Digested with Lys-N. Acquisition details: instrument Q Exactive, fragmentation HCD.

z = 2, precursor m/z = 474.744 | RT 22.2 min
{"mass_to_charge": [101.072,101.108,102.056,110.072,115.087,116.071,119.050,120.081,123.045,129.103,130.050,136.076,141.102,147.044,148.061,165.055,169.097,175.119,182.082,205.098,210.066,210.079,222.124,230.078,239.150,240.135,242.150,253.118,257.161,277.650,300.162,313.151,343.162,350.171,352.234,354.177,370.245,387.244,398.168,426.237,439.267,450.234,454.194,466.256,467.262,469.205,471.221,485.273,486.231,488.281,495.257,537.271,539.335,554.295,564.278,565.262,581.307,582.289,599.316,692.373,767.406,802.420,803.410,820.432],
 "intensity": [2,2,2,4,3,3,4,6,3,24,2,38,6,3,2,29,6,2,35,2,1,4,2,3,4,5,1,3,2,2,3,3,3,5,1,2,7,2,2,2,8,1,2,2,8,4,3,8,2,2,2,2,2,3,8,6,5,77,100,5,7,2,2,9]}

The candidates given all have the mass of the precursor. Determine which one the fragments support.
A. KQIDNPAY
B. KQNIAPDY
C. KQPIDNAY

Final answer: A, KQIDNPAY. b and y ions matched in the spectrum: 9 for A, 3 for B and 4 for C.

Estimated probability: 99%
Peak labels: b5 = 599.316, b5-17 = 582.289, Y immonium = 136.076, y1 = 182.082, b4-18 = 467.262, b4 = 485.273, b7 = 767.406, b3 = 370.245, internal PA = 169.097, internal PA-28 = 141.102, y3 = 350.171, b5-18 = 581.307, b2-17 = 240.135, b2-18 = 239.150, b5^2+ = 300.162, internal IDN = 343.162, internal DN = 230.078, y2 = 253.118, internal QIDN = 471.221, b2 = 257.161, Q immonium = 101.072, a1 = 101.108, internal DNPA = 398.168, internal QI = 242.150, b3-18 = 352.234